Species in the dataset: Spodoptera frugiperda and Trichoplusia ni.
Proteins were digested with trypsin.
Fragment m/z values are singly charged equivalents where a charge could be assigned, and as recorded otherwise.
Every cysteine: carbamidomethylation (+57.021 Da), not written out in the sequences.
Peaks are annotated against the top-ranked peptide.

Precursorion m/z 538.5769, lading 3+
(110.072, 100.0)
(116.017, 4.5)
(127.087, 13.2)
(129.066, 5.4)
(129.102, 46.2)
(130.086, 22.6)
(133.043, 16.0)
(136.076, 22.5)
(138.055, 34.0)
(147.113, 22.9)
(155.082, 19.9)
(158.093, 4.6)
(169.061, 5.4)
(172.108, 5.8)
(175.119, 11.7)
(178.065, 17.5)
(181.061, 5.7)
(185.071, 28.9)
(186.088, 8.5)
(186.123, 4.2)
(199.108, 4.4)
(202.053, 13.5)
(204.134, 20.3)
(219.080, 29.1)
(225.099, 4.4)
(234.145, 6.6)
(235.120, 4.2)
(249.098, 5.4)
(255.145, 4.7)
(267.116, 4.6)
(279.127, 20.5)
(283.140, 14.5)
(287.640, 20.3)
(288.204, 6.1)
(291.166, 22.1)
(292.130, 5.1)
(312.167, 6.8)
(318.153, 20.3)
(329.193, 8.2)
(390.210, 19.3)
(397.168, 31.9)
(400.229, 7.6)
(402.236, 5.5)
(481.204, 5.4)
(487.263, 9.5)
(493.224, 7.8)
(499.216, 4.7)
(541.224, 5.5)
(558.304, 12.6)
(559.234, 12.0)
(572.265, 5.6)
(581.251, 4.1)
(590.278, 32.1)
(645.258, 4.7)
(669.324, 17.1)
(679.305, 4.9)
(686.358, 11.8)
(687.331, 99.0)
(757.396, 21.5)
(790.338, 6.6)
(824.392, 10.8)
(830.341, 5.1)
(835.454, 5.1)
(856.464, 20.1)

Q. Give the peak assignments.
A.
110.072: H immonium
687.331: y7
129.102: y1-18
590.278: y6
147.113: y1
130.086: y1-17
136.076: Y immonium
291.166: y3
155.082: b2
669.324: y7-18
283.140: b3
127.087: a2
824.392: y8
186.088: int GQ
493.224: y5
234.145: y2
790.338: b7
572.265: y6-18
541.224: int PPSDGS
481.204: b5-18
292.130: int YQ
499.216: b5
255.145: a3
645.258: b6-17
158.093: int GQ-28
235.120: int HP

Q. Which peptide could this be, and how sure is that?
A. PGQDTYQHPPSDGSK [firm]

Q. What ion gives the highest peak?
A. m/z 110.072 is assigned as H immonium, that is, the immonium ion of histidine.